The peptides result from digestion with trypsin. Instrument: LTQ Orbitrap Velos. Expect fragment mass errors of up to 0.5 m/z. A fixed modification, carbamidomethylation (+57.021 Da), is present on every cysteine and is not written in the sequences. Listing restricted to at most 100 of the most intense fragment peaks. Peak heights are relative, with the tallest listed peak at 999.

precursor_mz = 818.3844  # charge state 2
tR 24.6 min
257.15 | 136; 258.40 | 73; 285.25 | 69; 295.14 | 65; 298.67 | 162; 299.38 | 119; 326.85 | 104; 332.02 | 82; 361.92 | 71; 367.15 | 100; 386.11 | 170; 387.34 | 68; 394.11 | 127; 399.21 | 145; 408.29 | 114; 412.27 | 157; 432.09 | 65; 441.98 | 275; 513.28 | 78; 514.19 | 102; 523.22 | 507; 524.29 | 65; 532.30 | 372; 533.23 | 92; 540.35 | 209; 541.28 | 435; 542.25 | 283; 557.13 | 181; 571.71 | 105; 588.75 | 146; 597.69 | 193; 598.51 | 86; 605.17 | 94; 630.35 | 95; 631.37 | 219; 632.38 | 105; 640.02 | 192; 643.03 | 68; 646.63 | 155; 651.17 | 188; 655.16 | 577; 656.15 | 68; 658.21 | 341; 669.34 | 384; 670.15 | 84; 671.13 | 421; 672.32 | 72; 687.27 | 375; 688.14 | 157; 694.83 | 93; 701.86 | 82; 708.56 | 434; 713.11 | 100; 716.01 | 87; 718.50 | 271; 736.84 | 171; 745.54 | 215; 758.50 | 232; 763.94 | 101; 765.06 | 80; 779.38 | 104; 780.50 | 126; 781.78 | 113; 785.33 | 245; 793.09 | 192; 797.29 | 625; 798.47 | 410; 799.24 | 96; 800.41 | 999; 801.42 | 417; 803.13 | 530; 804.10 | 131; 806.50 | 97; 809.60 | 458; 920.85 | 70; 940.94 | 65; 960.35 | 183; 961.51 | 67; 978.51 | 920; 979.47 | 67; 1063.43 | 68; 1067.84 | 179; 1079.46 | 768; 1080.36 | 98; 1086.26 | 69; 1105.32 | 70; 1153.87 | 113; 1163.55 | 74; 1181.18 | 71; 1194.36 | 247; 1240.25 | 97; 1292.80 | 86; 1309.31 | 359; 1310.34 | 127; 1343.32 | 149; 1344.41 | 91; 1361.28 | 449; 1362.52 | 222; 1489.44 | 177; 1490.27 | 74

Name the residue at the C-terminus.
K, that is, lysine.

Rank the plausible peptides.
1. YYDDTYPSVKEQK (prob. 0.99)

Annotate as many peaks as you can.
257.15 = y2-H2O, 326.85 = b2, 386.11 = y3-H2O, 408.29 = y7++, 441.98 = b3, 514.19 = y4-H2O, 532.30 = y4, 533.23 = y4 isotope, 540.35 = y9++, 557.13 = b4, 597.69 = y10++, 631.37 = y5, 632.38 = y5 isotope, 640.02 = b5-H2O, 655.16 = y11++, 658.21 = b5, 718.50 = y6, 803.13 = b6-H2O, 804.10 = b6-H2O isotope, 809.60 = precursor-H2O++, 978.51 = y8, 979.47 = y8 isotope, 1079.46 = y9, 1080.36 = y9 isotope, 1086.26 = b9-H2O, 1194.36 = y10, 1309.31 = y11, 1310.34 = y11 isotope, 1361.28 = b11, 1489.44 = b12, 1490.27 = b12 isotope

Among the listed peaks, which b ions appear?
b2, b3, b4, b5, b11 and b12.

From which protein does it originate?
Coatomer subunit zeta-1 (COPZ1, P61923), residues 30 to 42.

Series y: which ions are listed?
y4, y5, y6, y7, y8, y9, y10 and y11.

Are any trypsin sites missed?
1, after K10.